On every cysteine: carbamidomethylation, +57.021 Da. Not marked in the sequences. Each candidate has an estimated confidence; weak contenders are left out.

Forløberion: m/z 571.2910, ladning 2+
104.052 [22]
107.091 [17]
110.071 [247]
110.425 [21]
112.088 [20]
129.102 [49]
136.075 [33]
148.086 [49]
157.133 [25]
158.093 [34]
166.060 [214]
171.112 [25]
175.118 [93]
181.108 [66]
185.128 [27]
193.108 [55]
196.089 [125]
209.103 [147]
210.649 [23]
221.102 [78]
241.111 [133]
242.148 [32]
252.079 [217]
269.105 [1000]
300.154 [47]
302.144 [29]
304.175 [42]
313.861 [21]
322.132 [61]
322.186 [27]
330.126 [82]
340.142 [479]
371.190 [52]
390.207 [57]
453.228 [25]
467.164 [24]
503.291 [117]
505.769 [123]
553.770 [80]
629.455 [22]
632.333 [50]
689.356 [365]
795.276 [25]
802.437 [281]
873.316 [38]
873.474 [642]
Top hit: MHAIGEIASGR
Estimated probability: 99%
Modified residues: none
Elemental formula: C47H80N16O15S
Share of listed intensity explained: 77%
Residues whose order the peaks leave open: A8-G10
Annotated peaks: 104.05 [imm M], 110.07 [imm H], 157.13 [int. AI-CO], 158.09 [y1-NH3], 171.11 [int. IG], 175.12 [y1], 181.11 [int. HA-CO], 185.13 [int. AI], 209.10 [int. HA], 241.11 [a2], 242.15 [int. AIG], 269.11 [b2], 300.15 [int. IGE], 302.14 [y3-NH3], 322.13 [b3-H2O], 322.19 [int. HAI], 340.14 [b3], 371.19 [int. AIGE], 390.21 [y4], 453.23 [b4], 503.29 [y5], 505.77 [y10^2+], 632.33 [y6], 689.36 [y7], 802.44 [y8], 873.47 [y9]

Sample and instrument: Proteolysis was carried out with trypsin. The mass spectrometer used was Q Exactive, with HCD as the fragmentation method.